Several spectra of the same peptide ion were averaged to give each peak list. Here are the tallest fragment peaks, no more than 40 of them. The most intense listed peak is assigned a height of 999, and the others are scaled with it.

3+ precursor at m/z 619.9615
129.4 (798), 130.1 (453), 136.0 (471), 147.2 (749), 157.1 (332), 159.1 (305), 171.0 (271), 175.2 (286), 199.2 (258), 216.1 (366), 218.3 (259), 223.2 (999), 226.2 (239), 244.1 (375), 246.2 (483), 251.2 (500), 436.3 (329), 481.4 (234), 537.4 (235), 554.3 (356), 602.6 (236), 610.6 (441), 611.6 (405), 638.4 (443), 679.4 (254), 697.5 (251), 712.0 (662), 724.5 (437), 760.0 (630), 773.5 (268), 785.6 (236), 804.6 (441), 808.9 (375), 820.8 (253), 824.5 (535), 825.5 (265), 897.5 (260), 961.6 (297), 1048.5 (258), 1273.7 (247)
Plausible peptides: {"HIC(cam)AQSISHWSDFAAK": "almost certain, 99%"}
Elemental formula: C82H120N24O24S
Explained intensity: 57%
Backbone bonds with an ion: 11 of 15
Order not shown by the fragments: H1-I2, A4-S6, S11-D12
Identified fragments: 130.1 y1-17, 147.2 y1, 159.1 immonium W, 218.3 y2, 223.2 a2, 251.2 b2, 436.3 y4, 481.4 y8(2+), 610.6 b10(2+), 638.4 y6, 679.4 b6-18, 697.5 b6, 712.0 b12(2+), 724.5 y13(2+), 785.6 b13(2+), 804.6 y14(2+), 820.8 b14(2+), 824.5 y7, 825.5 y7 M+1, 897.5 b8, 961.6 y8, 1048.5 y9

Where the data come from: The material is from Zea mays. Ion dissociation was performed by HCD. Expect fragment mass errors of up to 0.5 m/z.